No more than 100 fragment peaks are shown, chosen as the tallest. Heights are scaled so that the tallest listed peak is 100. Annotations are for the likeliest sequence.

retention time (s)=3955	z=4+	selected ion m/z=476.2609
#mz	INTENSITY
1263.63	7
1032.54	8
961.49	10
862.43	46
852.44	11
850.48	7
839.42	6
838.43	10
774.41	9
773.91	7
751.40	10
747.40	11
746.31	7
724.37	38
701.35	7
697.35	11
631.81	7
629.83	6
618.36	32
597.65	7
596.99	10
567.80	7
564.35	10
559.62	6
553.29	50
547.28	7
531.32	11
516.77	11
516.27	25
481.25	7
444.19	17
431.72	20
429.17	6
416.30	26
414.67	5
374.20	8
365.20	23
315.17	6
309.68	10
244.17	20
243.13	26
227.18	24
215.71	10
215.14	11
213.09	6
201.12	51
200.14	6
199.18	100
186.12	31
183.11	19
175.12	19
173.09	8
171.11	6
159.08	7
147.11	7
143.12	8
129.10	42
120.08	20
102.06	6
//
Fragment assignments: 199.18 a(2)+; 862.43 y(7)+; 724.37 y(13)++; 618.36 y(5)+; 186.12 GK internal; 416.30 y(3)+; 243.13 IE internal; 516.27 y(14)+++; 227.18 b(2)+; 365.20 y(6)-H2O++; 431.72 y(7)++; 175.12 y(1)+; 516.77 y(9)++; 215.14 IE-CO internal; 531.32 y(4)+; 747.40 y(6)+; 309.68 y(5)++; 961.49 y(8)+; 596.99 y(16)+++; 838.43 y(15)++; 774.41 y(14)++ 13C; 374.20 y(6)++; 173.09 TA internal; 1032.54 y(9)+; 143.12 AV-CO internal; 481.25 y(8)++; 631.81 y(11)++; 773.91 y(14)++; 200.14 y(3)-NH3++; 315.17 GKE internal; 171.11 AV internal; 102.06 Imm-E
Possible peptides: {"IIEVGKETAVDESDKIR": "99%"}
Modified residues: none
Calculated monoisotopic mass: 1901.0106 Da
Taxon: Stylophora pistillata
Neutral mass: 1901.014 Da
Order taken from the database: G5-K6, E7-T8, K15-I16

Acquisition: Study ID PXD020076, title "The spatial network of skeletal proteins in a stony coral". The sample was sourced from Stylophora pistillata. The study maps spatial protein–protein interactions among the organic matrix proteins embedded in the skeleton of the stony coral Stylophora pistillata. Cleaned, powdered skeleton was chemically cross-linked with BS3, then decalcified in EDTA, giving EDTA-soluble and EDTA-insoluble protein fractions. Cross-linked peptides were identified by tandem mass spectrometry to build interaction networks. Bleached skeletal powder cross-linked with BS3 (5 or 10 mM), decalcified in 0.5 M EDTA into soluble and insoluble fractions, SDS-PAGE stacked, in-gel trypsin digestion; C18 reversed-phase LC-MS/MS on Q Exactive HF, cross-link search. The sample: material: skeleton (cleaned skeletal powder); treatment: BS3 cross-linking; extract: EDTA-soluble skeletal organic matrix. The enzyme used for digestion was trypsin. Run on Q Exactive HF.